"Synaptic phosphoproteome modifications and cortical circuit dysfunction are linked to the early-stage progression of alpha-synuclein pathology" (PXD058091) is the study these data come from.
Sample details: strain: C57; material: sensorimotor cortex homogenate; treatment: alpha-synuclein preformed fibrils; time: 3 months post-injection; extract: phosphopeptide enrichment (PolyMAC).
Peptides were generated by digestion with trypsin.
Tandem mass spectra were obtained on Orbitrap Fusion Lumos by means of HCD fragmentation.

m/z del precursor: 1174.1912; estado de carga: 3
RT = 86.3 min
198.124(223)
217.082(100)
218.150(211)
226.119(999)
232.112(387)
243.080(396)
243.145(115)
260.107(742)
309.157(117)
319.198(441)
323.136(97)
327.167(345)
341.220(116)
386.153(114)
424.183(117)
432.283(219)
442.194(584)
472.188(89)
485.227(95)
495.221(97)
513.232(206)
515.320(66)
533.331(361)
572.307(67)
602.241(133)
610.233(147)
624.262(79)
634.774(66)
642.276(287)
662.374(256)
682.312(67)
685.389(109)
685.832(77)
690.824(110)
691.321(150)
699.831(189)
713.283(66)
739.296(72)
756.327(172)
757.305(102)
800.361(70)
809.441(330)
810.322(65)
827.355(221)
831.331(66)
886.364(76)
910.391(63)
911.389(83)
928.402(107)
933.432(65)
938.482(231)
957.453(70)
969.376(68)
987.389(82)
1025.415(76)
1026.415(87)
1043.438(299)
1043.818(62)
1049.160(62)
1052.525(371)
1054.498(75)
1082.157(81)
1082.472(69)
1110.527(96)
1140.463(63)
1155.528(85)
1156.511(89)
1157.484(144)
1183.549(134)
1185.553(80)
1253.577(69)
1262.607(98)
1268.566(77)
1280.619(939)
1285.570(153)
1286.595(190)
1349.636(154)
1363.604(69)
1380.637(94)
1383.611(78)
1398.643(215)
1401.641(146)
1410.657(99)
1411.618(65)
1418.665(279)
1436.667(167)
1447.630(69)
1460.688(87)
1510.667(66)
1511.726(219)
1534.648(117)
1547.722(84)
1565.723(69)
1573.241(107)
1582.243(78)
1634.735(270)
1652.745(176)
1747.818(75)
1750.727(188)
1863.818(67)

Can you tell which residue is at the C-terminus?
K = lysine.

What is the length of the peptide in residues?
Peptide length = 31 residues.

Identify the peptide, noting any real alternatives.
- VC[+57.0215]PQTDAENATDNKLISESS[+79.9663]PMNEFETLTAK: 98%

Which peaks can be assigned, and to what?
y(11) (1280.62), b(2) (260.11), int PQTD (442.19), y(3) (319.20), a(2) (232.11), y(9) (1052.53), y(5) (533.33), int PQT (327.17), y(7) (809.44), int PQTDAE (642.28), y(6) (662.37), y(8) (938.48), y(4) (432.28), y(2) (218.15), int PQTDA (513.23), y(15) (1750.73), y(15)-H3PO4 (1652.75), y(13)-H3PO4 (1436.67), y(12)-H3PO4 (1349.64), y(25)-H2O^2+ (1401.64), y(13) (1534.65), int PQT-H2O (309.16), int C[+57.0215]PQ (386.15), y(11)-H2O (1262.61), int PMNE (472.19), y(29)-H3PO4^2+ (1582.24), y(12) (1447.63), y(22)^2+ (1253.58), y(14)-H3PO4 (1565.72), y(16) (1863.82), y(5)-H2O (515.32)